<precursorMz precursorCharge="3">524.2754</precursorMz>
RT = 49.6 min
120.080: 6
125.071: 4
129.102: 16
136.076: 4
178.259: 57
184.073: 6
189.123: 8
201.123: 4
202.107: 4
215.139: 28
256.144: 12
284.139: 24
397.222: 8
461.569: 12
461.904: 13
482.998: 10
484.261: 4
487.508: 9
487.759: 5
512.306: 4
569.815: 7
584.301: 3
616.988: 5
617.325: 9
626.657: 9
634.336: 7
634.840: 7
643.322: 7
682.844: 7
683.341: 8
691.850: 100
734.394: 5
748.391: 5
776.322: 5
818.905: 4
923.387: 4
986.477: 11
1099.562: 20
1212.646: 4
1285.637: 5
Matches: {"PWLKEKLQDEDLG": "99%"}
Mass error: +0.3 ppm | Explained intensity: 42% | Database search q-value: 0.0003 | Protein: Complement factor B (CFB, P00751) | Location: 750-762
Ion assignments:
y2 189.123
a2 256.144
b2 284.139
b3 397.222
b8^2+ 512.306
b9^2+ 569.815
b10^2+ 634.336
b10^2+ M+1 634.840
b11-H2O^2+ 682.844
b11-NH3^2+ 683.341
b11^2+ 691.850
b12^2+ 748.391

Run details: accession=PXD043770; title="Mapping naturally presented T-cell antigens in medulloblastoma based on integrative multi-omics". Taxon: Homo sapiens. The sample: material: brain tumor tissue; clinical group: medulloblastoma; extract: HLA class II immunoprecipitation (Tü39 and L243). The peptides under study were measured in the absence of a protease digestion step. MS2 spectra: HCD, acquired on Orbitrap Fusion Lumos.